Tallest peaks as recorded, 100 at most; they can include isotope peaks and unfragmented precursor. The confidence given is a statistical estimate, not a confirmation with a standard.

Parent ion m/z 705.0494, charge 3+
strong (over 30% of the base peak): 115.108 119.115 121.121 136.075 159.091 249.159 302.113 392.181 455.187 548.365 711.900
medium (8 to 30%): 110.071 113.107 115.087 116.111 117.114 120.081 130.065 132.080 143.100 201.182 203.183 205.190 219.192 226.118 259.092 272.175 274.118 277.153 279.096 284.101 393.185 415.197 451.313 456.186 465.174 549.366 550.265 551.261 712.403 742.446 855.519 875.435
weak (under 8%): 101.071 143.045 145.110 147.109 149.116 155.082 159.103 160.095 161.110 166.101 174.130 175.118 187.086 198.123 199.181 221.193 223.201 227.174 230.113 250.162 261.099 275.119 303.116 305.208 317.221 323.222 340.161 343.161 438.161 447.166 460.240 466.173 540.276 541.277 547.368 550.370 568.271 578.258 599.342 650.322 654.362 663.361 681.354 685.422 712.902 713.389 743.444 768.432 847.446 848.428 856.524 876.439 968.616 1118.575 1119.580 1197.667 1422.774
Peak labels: 451.313 is y_1 | 548.365 is y_2 | 685.422 is y_3 | 742.446 is y_4 | 855.519 is y_5 | 968.616 is y_6 | 1197.667 is y_8 | 599.342 is y_8++ | 663.361 is y_9++ | 1422.774 is y_10 | 711.900 is y_10++ | 768.432 is y_11++ | 277.153 is b_2 | 392.181 is b_3 | 578.258 is b_4 | 654.362 is y_9-H2O++ | 249.159 is a_2 | 198.123 is int. PQ-CO | 226.118 is int. PQ | 227.174 is int. LL | 274.118 is int. DW-CO | 279.096 is int. YD | 302.113 is int. DW | 340.161 is int. PQN | 455.187 is int. PQND | 465.174 is int. YDW | 681.354 is int. PQNDLL | 101.071 is imm. Q | 110.071 is imm. H | 136.075 is imm. Y | 159.091 is imm. W | 305.208 is intact tag | 113.107 is tag reporter | 115.108 is tag reporter | 116.111 is tag reporter | 117.114 is tag reporter | 119.115 is tag reporter | 121.121 is tag reporter | 160.095 is imm. W isotope | 250.162 is a_2 isotope | 275.119 is int. DW-CO isotope | 303.116 is int. DW isotope | 393.185 is b_3 isotope | 456.186 is int. PQND isotope | 466.173 is int. YDW isotope | 549.366 is y_2 isotope | 550.370 is y_2 2nd isotope | 712.403 is y_10++ isotope | 712.902 is y_10++ 2nd isotope | 743.444 is y_4 isotope | 856.524 is y_5 isotope
Proposed sequence: LYDWIPQNDLLGHPK(itraq8)
Confidence: 99%
PTMs: an iTRAQ 8-plex tag on K15
Bonds covered: 12 of 14
Neutral mass: 2112.126 Da

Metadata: Proteins were subjected to digestion with trypsin. What were the spectra measured on? Q Exactive.